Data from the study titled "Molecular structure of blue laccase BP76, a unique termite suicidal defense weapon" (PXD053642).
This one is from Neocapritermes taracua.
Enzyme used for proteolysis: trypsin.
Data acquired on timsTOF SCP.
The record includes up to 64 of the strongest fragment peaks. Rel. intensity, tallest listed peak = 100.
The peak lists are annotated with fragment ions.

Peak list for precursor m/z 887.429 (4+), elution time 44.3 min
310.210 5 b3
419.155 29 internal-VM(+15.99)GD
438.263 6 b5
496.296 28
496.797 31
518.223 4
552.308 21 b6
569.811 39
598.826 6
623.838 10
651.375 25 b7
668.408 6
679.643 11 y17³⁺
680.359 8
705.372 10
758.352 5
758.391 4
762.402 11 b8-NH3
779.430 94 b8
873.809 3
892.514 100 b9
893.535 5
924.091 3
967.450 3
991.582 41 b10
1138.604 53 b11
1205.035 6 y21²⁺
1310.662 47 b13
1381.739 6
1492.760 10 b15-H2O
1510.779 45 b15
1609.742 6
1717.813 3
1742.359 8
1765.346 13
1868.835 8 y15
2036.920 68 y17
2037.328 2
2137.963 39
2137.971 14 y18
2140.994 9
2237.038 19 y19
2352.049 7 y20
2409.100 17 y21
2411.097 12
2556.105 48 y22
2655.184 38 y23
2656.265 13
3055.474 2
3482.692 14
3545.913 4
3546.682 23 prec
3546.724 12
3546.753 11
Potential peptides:
1. VPLGANVQIVM(+15.99)GDVTPASDLHHPFHLHGYDFF - 85%
PTMs: oxidation on M11
Chemical formula: C164H236N42O45S
Monoisotopic mass: 3545.7190 Da
Explained intensity: 70%
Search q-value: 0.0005
Protein: Laccase BP76 (A0A0S3AND7)
Neutral mass: 3545.687 Da
Order not shown by the fragments: V1-L3, G4-A5, P16-A17, S18-F32